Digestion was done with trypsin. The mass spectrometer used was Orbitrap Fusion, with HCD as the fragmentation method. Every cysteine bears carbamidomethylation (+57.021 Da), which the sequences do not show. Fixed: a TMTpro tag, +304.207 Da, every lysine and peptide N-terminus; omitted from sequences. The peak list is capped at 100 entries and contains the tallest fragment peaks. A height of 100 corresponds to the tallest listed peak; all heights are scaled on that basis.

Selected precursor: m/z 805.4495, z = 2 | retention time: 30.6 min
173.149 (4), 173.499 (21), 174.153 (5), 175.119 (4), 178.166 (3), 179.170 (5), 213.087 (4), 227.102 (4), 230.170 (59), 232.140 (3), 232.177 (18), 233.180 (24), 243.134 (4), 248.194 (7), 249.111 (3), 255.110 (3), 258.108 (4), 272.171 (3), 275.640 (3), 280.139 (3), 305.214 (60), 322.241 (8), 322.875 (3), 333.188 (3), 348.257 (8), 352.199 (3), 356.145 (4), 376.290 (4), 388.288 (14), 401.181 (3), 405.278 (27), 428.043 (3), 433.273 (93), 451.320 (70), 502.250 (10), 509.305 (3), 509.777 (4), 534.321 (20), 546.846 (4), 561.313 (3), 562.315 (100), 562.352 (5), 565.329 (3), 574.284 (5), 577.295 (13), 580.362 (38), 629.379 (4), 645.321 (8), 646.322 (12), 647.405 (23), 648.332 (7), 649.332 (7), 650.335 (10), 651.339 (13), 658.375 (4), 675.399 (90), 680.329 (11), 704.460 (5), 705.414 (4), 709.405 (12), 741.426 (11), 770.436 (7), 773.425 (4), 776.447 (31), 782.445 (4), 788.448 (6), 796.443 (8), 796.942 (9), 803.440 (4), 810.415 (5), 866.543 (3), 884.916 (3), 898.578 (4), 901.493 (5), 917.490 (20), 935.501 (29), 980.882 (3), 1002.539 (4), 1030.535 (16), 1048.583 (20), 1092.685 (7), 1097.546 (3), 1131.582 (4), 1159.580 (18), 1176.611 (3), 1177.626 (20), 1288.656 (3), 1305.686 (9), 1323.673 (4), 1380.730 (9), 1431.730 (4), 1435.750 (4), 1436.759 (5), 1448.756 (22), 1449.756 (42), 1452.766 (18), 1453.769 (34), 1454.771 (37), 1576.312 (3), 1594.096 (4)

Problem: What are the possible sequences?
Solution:
  QELEPEEK: high, 99%

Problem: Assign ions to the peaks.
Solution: 451.320 is y1, 580.362 is y2, 709.405 is y3, 935.501 is y5, 1048.583 is y6, 1177.626 is y7, 433.273 is b1, 562.315 is b2, 675.399 is b3, 901.493 is b5, 1030.535 is b6, 1159.580 is b7, 562.352 is y2-H2O, 788.448 is y4-H2O, 917.490 is y5-H2O, 658.375 is b3-NH3, 405.278 is a1, 534.321 is a2, 647.405 is a3, 1002.539 is a6, 1131.582 is a7, 796.443 is precursor-H2O++, 796.942 is precursor-NH3++, 227.102 is int. EP, 243.134 is int. EL, 356.145 is int. EPE, 305.214 is tag ion

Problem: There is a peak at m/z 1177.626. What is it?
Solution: m/z: 1177.626 | Ion: y7 | Description: the last 7 residues (ELEPEEK), charge 1+